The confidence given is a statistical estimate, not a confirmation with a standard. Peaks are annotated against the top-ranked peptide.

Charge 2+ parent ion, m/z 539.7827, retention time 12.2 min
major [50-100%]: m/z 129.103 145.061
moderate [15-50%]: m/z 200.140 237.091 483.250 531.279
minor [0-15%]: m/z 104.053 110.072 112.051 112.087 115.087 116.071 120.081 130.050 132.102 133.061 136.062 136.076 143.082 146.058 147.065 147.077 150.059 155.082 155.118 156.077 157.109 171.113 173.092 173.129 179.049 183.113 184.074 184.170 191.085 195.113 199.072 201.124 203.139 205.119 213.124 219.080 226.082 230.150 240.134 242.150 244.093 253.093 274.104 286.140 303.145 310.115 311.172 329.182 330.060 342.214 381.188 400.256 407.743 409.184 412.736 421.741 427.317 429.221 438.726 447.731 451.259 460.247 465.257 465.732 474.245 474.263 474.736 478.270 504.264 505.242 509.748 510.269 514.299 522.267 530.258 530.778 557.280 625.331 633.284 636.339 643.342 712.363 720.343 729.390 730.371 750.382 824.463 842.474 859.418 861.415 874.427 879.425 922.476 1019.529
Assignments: 200.140: b_2; 237.091: y_2; 150.059: y_1; 879.425: y_8; 504.264: y_9++; 329.182: b_3; 750.382: y_7; 861.415: y_8-H2O; 183.113: b_2-NH3; 636.339: y_6; 842.474: b_8; 478.270: y_4; 311.172: b_3-H2O; 729.390: b_7; 465.257: b_9++; 824.463: b_8-H2O; 104.053: immonium M; 412.736: b_8-H2O++; 530.778: p-H2O++; 712.363: b_7-NH3; 219.080: y_2-H2O; 421.741: b_8++; 400.256: internal GTKL
Possible identities: {"AKENGTKLSM": "confident, 99%"}
Modifications: none
Elemental formula: C44H79N13O16S
Calculated mass: 1077.5488 Da
Precursor mass error: +1.9 ppm
Matched intensity: 22%
Cleavages seen: 8 of 9
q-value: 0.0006

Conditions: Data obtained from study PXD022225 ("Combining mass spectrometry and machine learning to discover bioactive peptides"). The sample derives from Mus musculus. Data were acquired on peptides that had not been treated with a protease. Fragmentation mode: HCD.